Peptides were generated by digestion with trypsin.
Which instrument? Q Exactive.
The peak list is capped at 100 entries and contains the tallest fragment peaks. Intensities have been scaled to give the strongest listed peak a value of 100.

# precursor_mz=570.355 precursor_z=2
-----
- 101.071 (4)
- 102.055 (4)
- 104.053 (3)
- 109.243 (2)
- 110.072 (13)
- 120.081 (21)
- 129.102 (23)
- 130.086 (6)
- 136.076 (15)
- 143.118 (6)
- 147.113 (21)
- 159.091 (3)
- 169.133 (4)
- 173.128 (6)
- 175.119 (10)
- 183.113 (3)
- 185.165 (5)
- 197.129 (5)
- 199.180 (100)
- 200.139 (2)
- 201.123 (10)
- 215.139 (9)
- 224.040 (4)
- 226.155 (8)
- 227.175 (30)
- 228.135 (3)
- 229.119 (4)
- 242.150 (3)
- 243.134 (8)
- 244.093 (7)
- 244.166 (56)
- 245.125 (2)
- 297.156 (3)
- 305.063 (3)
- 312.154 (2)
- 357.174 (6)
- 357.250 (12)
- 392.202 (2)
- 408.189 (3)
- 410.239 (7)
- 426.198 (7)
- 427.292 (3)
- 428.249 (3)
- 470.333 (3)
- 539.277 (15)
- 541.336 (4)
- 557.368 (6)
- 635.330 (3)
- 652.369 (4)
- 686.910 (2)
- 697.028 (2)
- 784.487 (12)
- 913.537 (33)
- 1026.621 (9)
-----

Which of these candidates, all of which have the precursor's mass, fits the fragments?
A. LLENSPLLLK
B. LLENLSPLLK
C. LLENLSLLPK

C; LLENLSLLPK. Matched b and y ion counts: 5 for A, 7 for B and 9 for C.

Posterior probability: 99%
Marked peaks:
  102.06 Imm-E
  129.10 y1-H2O
  130.09 y1-NH3
  147.11 y1
  173.13 int(LS-CO)
  183.11 int(LS-H2O)
  199.18 a2
  200.14 int(NL-CO)
  201.12 int(LS)
  215.14 int(LE-CO)
  226.16 y2-H2O
  227.18 b2
  228.14 int(NL)
  243.13 int(LE)
  244.09 int(EN)
  244.17 y2
  357.25 y3
  427.29 int(LSLL)
  428.25 int(NLSL)
  470.33 y4
  557.37 y5
  652.37 b6-H2O
  784.49 y7
  913.54 y8
  1026.62 y9